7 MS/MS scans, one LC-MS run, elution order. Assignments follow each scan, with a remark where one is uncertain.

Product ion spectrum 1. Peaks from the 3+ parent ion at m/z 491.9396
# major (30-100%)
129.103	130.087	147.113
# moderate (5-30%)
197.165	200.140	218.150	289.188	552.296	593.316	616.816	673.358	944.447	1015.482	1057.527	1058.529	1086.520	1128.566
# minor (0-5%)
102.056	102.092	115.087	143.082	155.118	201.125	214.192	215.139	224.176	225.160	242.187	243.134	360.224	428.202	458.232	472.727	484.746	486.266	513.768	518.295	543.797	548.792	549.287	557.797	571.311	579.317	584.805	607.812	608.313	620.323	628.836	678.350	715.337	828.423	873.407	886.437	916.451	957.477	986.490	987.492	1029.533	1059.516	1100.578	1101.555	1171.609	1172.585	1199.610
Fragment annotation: y1 +K = 147.11; y2 +A = 218.15; y3 +A = 289.19; y4 +A = 360.22; y6 +SA = 518.30; y11 2+ = 552.30; y12 2+ +E = 616.82; y13 2+ +L = 673.36; b2 +KL = 242.19; b10 2+ = 557.80; b11 2+ +A = 593.32; b12 2+ +A = 628.84; y1-H2O = 129.10; y1-NH3 = 130.09; y2-H2O = 200.14; y2-NH3 = 201.13; y12-H2O 2+ = 607.81; b2-H2O = 224.18; b2-NH3 = 225.16; b9-NH3 2+ = 513.77; b10-H2O 2+ = 548.79; b10-NH3 2+ = 549.29; b11-NH3 2+ = 584.81; b12-NH3 2+ = 620.32; a2 = 214.19; parent-NH3 3+ = 486.27; internal AA-CO = 115.09; internal AA = 143.08; internal LE-CO = 215.14; internal LE = 243.13; imm(E) = 102.06; y12-H2O 2+ 13C = 608.31
Likeliest peptide: KLETARQESAAAAK, probability 99%
Theoretical neutral mass: 1472.7947 Da

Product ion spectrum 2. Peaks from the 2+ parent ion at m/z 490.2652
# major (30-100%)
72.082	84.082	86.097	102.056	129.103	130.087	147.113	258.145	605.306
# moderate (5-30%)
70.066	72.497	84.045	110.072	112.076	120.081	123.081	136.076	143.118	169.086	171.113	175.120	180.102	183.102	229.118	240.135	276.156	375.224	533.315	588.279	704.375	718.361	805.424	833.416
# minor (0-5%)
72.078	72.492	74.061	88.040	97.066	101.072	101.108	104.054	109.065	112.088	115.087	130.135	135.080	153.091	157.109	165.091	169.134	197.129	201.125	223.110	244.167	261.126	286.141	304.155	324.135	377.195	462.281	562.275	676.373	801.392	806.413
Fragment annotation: y1 +K = 147.11; y2 +E = 276.16; y3 +V = 375.22; b3 +RYG = 377.20; b5 +ID = 605.31; b6 +V = 704.38; b7 +E = 833.42; y1-H2O = 129.10; y1-NH3 = 130.09; y2-H2O = 258.15; b5-NH3 = 588.28; a7 = 805.42; internal GI-CO = 143.12; internal GI = 171.11; internal ID-CO = 201.13; internal ID = 229.12; internal GID = 286.14; imm(V) = 72.08; imm(E-H2O) = 84.05; imm(K-NH3) = 84.08; imm(L/I) = 86.10; imm(D) = 88.04; imm(K) = 101.11; imm(E) = 102.06; imm(R-NH3) = 112.09; imm(Y) = 136.08
Likeliest peptide: RYGIDVEK, probability 95%
Theoretical neutral mass: 978.5134 Da

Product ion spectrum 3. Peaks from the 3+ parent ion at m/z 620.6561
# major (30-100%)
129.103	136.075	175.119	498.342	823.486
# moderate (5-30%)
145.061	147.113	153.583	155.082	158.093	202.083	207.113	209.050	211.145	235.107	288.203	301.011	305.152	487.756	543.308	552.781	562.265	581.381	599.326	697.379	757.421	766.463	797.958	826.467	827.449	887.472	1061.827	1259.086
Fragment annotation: y1 +R = 175.12; y2 +I = 288.20; y4 +PL = 498.34; y8 = 887.47; b2 +SG = 145.06; b3 +G = 202.08; b6 +GKR = 543.31; b8 +PG = 697.38; y1-NH3 = 158.09; y5-CH4SO = 581.38; y7-CH4SO = 766.46; y8-CH4SO = 823.49; parent-CH4SO 3+ = 599.33; internal PG = 155.08; internal PL = 211.15
Likeliest peptide: SGGGKRPGFEGGQM[+15.9949]PLIR, probability 90%
Theoretical neutral mass: 1858.9472 Da

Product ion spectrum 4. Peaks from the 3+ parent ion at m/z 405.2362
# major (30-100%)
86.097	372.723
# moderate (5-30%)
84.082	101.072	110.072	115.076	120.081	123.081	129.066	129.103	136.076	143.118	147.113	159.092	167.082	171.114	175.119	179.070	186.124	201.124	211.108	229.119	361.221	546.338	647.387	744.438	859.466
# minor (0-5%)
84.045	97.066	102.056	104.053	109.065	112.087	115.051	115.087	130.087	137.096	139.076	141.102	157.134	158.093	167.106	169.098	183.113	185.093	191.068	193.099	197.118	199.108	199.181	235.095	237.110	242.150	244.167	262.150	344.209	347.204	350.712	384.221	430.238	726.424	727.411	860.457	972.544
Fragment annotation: y1 +R = 175.12; y7 = 744.44; y7 2+ = 372.72; y9 +VE = 972.54; b2 +IQ = 242.15; y1-NH3 = 158.09; y7-H2O = 726.42; y7-NH3 = 727.41; imm(E-H2O) = 84.05; imm(L/I) = 86.10; imm(Q) = 101.07; imm(E) = 102.06; imm(R-NH3) = 112.09
Likeliest peptide: IQVEAQSLIGR, probability 75%

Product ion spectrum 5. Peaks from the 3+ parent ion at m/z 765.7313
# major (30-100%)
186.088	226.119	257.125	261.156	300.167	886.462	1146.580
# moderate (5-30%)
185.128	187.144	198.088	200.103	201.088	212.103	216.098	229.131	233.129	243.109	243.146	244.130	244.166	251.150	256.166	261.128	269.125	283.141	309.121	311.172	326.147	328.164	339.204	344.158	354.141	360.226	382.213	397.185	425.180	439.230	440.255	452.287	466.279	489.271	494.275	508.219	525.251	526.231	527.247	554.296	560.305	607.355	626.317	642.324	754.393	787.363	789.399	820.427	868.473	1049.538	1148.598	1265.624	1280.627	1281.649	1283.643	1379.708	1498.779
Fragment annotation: y2 +NK = 261.16; y3 +V = 360.23; y4 +E = 489.27; y5 +A = 560.31; y8 +PTQ = 886.46; y9 +Y = 1049.54; y10 +P = 1146.58; y11 +H = 1283.64; y11 2+ = 642.32; y15 2+ = 820.43; b3 +AGA = 200.10; b4 +G = 257.13; b5 +A = 328.16; y2-H2O = 243.15; y2-NH3 = 244.13; y11-H2O = 1265.62; y12-NH3 = 1379.71; b6-NH3 = 425.18; b7-NH3 = 526.23; a4 = 229.13; a5 = 300.17; internal IA = 185.13; internal AN = 186.09; internal NT-H2O = 198.09; internal AE = 201.09; internal NT = 216.10; internal GAN = 243.11; internal IH = 251.15; internal IAA = 256.17; internal GANT = 344.16; internal PTQAE = 527.25; internal PTQAEV = 626.32
Likeliest peptide: AGAGANTIAATIHPYPTQAEVNK, probability 99%
Theoretical neutral mass: 2294.1655 Da

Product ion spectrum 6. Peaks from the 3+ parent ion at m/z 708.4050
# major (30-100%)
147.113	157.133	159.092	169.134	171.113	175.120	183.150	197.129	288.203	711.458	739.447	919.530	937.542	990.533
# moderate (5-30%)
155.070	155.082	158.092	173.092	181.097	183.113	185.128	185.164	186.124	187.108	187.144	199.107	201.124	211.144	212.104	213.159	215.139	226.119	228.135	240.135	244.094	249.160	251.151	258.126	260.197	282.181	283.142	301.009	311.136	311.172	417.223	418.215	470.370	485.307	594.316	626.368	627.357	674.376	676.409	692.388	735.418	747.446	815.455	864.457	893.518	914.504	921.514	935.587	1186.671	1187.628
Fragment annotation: y1 +K = 147.11; y2 +I = 260.20; y6 = 676.41; y7 +A = 747.45; y9 +NE = 990.53; b2 +LG = 171.11; b6 = 626.37; b7 +I = 739.45; b9 +PT = 937.54; b9-H2O = 919.53; a7 = 711.46; internal PVN = 311.17
Likeliest peptide: LGRELGIPTPVNEALTAMIK, probability 90%
Theoretical neutral mass: 2122.1820 Da

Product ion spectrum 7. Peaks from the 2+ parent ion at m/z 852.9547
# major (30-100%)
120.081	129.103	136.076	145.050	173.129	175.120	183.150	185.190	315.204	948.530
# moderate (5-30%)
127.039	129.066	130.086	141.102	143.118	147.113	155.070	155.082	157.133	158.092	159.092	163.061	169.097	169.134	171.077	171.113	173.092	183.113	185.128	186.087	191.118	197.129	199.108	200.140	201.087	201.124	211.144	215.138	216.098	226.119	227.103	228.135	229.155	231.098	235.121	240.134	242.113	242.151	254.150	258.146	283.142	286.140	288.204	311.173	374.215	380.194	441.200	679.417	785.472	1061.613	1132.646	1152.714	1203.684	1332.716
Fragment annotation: y1 +R = 175.12; y4 +AGA = 374.22; y8 = 785.47; y9 +Y = 948.53; y10 +L = 1061.61; y11 +A = 1132.65; y12 +A = 1203.68; y13 +E = 1332.72; b2 +SI = 201.12; b3 +G = 258.15; y1-NH3 = 158.09; b2-H2O = 183.11; b3-H2O = 240.13; a2 = 173.13; internal LAG = 242.15; internal IGD = 286.14; imm(Y) = 136.08
Likeliest peptide: SIGDEAALYNALLAGAR, probability 99%
Theoretical neutral mass: 1703.8842 Da

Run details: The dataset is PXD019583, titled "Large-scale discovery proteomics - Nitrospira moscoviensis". Sample: Nitrospira moscoviensis. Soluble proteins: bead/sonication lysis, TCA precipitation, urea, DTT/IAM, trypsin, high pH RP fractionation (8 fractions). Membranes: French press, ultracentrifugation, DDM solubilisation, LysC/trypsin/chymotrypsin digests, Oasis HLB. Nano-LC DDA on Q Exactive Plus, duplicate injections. Conditions of this sample: strain: M-1; genome: NZ_CP011801.1; material: cells; medium: NOB mineral salts medium with nitrite; setting: membrane bioreactor, steady state; extract: membrane protein fraction (DDM solubilised). enzyme=trypsin.